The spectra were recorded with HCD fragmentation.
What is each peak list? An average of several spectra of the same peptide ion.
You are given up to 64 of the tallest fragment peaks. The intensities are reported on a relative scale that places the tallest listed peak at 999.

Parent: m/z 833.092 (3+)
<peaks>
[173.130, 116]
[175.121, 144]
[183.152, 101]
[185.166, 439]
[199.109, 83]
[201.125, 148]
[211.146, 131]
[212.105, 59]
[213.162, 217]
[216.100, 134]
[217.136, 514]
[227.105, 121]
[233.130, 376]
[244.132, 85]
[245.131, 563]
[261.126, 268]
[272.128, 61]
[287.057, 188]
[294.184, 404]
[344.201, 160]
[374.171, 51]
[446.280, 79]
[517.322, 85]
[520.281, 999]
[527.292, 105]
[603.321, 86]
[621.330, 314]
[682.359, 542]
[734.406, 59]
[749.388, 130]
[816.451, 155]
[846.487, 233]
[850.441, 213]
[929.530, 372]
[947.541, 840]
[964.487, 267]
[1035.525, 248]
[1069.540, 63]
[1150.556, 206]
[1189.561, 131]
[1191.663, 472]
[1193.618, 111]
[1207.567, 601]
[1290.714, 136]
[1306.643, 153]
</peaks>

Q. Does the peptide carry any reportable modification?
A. Yes, specifically deamidation on N6.

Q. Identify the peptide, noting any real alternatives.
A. KGFIAN[+0.9840]TLTPFVGDANTQTPEFK (0.99)

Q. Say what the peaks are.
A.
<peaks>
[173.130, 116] n/a
[175.121, 144] n/a
[183.152, 101] n/a
[185.166, 439] n/a
[199.109, 83] int TP
[201.125, 148] n/a
[211.146, 131] n/a
[212.105, 59] n/a
[213.162, 217] n/a
[216.100, 134] int NT
[217.136, 514] int PF-28
[227.105, 121] int PE
[233.130, 376] n/a
[244.132, 85] n/a
[245.131, 563] int PF
[261.126, 268] n/a
[272.128, 61] int VGD
[287.057, 188] n/a
[294.184, 404] y2
[344.201, 160] int PFV
[374.171, 51] int PEF
[446.280, 79] b4
[517.322, 85] b5
[520.281, 999] y4
[527.292, 105] n/a
[603.321, 86] y5-18
[621.330, 314] y5
[682.359, 542] n/a
[734.406, 59] n/a
[749.388, 130] y6
[816.451, 155] n/a
[846.487, 233] b8
[850.441, 213] y7
[929.530, 372] b9-18
[947.541, 840] b9
[964.487, 267] y8
[1035.525, 248] y9
[1069.540, 63] n/a
[1150.556, 206] y10
[1189.561, 131] y11-18
[1191.663, 472] b11
[1193.618, 111] n/a
[1207.567, 601] y11
[1290.714, 136] b12
[1306.643, 153] y12
</peaks>